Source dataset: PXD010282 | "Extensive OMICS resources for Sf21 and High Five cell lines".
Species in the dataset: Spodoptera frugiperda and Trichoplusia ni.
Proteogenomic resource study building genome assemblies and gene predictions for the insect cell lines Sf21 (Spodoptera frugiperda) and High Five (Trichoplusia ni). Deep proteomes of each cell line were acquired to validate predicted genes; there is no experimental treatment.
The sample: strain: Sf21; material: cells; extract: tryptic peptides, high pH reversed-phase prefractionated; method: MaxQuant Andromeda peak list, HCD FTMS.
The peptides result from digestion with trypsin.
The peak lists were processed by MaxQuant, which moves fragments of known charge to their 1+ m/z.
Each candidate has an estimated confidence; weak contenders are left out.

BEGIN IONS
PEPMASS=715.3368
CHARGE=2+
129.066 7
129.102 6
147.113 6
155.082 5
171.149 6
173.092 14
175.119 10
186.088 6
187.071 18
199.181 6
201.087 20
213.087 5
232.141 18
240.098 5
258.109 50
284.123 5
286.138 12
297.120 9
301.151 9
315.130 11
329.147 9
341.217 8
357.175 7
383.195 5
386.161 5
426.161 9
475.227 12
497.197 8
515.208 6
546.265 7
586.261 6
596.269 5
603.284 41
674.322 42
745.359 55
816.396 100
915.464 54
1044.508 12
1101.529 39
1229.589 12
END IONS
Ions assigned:
175.12	y1
232.14	y2
475.23	y5
546.27	y6
603.28	y7
674.32	y8
745.36	y9
816.40	y10
915.46	y11
1044.51	y12
1101.53	y13
1229.59	y15
201.09	b2
258.11	b3
329.15	b4
515.21	b6
586.26	y7-NH3
240.10	b3-H2O
497.20	b6-H2O
596.27	b7-H2O
173.09	a2
301.15	a4
129.07	internal GA
186.09	internal GAG
187.07	internal EG
286.14	internal GEV
315.13	internal EGAG
357.18	internal AGEV
ID: AEGAGEVAAAGAGGEGR
Est. probability: 0.99
Formula: C56H92N20O24
Mass error: -0.2 ppm
Explained intensity: 89%
Backbone bonds with an ion: 13 of 16
Cleavage: one end was not made by the enzyme